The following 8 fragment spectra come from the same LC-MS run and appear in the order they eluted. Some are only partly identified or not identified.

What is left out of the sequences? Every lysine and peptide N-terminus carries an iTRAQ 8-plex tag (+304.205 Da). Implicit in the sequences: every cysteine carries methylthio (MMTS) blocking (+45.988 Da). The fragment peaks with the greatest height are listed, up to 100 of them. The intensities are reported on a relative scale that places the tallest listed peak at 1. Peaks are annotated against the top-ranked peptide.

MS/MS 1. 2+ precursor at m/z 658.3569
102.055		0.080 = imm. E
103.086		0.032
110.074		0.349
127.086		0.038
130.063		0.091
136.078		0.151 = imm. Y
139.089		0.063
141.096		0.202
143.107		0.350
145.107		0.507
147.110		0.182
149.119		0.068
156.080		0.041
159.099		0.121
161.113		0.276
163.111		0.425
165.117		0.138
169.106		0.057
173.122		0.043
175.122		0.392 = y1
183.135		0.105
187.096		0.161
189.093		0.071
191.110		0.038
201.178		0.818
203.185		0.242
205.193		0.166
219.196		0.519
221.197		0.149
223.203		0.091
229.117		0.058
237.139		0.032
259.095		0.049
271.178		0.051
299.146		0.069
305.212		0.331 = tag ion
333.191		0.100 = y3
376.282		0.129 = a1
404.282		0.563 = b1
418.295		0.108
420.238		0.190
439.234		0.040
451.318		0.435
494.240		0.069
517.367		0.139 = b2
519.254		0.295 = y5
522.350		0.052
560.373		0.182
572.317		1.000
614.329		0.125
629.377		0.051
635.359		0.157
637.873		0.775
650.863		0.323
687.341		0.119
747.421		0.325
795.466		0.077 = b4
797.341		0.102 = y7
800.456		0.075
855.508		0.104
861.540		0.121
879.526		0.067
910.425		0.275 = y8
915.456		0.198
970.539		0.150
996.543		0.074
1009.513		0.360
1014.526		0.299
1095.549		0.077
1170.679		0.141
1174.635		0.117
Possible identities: {"VLYDGETGR at M+2": 0.95}
Formula: C50[13C]7H92N15[15N]O19 | Residues the ladder does not order: Y3-D4, G5-E6, T7-G8

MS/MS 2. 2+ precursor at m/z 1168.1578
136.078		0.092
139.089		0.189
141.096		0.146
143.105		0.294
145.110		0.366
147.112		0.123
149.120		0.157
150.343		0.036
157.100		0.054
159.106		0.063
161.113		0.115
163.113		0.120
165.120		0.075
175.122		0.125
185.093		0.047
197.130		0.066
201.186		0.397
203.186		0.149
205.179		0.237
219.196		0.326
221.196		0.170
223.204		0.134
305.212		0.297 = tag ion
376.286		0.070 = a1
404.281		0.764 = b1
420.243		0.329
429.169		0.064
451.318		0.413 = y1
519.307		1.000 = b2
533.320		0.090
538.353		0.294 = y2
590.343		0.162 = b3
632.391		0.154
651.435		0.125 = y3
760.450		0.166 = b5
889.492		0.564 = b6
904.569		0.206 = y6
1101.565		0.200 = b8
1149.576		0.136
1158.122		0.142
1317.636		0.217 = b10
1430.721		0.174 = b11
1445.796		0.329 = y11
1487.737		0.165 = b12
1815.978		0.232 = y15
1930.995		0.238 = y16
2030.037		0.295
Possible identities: {"VN(deam)AGIEPDTDLGPVISK at M+1": 0.70}

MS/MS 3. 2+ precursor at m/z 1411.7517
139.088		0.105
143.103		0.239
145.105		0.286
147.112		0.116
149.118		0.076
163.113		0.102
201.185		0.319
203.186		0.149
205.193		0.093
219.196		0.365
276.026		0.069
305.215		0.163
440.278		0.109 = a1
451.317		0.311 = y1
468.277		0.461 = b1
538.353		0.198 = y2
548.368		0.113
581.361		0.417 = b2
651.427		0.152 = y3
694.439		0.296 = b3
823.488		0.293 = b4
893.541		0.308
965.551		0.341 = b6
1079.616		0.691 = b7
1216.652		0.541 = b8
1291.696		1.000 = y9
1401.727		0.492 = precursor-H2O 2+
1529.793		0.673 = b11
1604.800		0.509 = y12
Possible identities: {"YIIEAANHPTDPDADEILSK at M+2": 0.99}
Formula: C111[13C]14H198N30[15N]2O41 | Residues the ladder does not order: P9-D11, P12-I17

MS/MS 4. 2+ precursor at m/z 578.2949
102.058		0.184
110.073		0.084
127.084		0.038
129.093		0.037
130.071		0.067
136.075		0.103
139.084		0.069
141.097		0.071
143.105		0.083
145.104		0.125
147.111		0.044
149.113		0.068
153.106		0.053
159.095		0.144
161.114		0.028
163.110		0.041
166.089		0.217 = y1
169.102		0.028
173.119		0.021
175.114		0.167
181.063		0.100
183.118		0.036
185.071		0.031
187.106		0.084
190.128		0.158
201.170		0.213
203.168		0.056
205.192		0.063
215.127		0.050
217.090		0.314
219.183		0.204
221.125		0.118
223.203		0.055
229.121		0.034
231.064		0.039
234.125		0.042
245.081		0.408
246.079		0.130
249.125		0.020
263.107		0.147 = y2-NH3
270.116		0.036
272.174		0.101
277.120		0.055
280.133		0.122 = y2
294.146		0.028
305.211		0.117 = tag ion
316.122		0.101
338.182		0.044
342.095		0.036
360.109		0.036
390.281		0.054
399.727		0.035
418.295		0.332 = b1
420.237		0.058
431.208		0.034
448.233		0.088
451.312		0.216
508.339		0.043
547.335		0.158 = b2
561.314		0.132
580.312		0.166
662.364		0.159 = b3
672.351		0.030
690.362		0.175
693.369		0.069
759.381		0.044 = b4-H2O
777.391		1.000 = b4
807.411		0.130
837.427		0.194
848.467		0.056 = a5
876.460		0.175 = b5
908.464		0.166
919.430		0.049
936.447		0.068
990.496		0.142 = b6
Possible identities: {"LEDDVNF": 0.98}
Formula: C44[13C]7H78N11[15N]O18 | Peptide ends: one end was not made by the enzyme | Residues the ladder does not order: none

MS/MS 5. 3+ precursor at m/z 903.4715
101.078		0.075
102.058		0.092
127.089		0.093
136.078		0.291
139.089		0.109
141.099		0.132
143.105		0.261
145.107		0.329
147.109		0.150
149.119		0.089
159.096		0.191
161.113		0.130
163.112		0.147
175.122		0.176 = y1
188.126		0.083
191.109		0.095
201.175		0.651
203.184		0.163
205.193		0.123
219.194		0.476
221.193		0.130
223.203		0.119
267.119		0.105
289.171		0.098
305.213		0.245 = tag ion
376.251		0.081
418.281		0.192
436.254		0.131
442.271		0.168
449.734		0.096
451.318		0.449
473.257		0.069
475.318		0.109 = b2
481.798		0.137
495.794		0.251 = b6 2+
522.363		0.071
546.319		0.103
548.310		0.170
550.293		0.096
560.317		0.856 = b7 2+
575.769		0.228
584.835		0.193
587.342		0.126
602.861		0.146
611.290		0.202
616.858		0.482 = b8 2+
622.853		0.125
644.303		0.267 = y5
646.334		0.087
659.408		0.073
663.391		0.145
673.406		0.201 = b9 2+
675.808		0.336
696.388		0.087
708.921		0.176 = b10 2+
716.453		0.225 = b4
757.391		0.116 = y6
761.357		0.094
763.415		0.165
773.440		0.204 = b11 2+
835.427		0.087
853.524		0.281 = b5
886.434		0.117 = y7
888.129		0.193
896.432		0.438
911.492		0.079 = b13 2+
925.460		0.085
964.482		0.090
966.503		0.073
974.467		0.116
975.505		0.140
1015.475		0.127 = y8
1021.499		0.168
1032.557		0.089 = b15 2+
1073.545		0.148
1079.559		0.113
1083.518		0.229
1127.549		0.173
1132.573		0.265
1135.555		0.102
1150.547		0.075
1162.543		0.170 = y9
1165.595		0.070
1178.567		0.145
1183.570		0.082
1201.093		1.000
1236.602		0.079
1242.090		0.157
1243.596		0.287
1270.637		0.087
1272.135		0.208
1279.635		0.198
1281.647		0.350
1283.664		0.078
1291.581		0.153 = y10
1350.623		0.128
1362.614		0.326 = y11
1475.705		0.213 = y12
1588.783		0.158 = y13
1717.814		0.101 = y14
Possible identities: {"GLLQHHEIIAEFEEIPEENR at M+1": 0.99}
Formula: C113[13C]7H187N32[15N]O38 | Residues the ladder does not order: G1-L2, L3-Q4, P16-N19

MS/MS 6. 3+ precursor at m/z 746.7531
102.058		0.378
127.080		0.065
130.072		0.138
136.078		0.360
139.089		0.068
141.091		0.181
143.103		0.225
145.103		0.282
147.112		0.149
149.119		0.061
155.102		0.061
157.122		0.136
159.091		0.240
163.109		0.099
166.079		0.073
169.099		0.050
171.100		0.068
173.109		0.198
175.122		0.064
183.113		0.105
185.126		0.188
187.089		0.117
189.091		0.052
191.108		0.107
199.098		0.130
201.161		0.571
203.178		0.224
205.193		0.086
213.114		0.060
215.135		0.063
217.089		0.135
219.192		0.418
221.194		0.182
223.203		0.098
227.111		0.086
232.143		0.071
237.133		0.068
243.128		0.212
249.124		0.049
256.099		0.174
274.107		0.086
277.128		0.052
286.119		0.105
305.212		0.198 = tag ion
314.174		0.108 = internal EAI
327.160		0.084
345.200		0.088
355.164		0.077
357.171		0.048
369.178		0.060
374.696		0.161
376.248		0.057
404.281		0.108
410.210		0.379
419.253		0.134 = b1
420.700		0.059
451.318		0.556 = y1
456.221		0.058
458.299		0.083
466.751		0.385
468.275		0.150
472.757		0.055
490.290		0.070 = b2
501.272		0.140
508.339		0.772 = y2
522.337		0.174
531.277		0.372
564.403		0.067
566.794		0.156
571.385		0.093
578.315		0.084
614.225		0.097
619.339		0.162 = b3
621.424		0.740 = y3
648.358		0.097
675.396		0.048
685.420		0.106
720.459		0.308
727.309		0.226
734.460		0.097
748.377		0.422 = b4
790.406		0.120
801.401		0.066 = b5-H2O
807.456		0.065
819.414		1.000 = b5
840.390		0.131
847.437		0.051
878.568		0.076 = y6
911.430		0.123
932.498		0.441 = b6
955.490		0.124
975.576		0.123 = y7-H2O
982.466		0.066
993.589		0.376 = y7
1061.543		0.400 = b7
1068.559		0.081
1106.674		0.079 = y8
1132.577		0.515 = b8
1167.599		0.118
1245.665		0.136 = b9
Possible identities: {"NAEEAIQ(deam)ALN(deam)GTVIGK": 0.99}
Formula: C83[13C]14H164N24[15N]2O33 | Residues the ladder does not order: G11-V13

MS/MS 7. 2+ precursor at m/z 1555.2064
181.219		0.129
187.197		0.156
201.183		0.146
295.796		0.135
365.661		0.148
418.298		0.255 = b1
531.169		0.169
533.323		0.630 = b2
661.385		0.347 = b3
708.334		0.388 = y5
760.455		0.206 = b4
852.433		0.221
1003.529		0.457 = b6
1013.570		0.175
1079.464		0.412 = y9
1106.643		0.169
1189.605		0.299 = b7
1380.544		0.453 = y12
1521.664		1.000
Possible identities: {"LDQVQDWLYM(ox)DGEDANADEFQER at M+2": 0.90}
Formula: C126[13C]7H195N34[15N]O49S | Residues the ladder does not order: Q5-D6, L8-D11, G12-D14, A15-D18, E19-R23

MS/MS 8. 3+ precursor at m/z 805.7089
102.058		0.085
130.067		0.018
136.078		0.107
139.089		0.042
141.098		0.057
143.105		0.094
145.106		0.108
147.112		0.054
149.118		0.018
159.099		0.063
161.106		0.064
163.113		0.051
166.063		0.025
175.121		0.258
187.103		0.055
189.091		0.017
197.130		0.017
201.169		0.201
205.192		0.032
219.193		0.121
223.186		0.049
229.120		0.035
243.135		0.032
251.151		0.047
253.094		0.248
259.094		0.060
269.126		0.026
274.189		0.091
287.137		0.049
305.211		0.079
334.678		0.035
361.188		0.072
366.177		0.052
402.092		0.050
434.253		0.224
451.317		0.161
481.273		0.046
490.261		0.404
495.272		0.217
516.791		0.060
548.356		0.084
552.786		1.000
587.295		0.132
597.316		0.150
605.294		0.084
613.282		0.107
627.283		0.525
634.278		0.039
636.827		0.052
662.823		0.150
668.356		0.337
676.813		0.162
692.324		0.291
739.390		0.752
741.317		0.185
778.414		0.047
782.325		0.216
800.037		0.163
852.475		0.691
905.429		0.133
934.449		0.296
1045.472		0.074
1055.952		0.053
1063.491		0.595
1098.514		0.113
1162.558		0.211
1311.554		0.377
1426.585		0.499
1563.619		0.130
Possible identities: none found

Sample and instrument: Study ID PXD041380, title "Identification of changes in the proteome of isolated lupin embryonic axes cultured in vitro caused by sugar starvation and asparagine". The study covers Lupinus albus and Lupinus mutabilis. Recorded for this sample: material: embryonic axes; time: 96 h in vitro culture; medium: Heller medium. Proteins were digested with trypsin. The mass spectrometer was Q Exactive.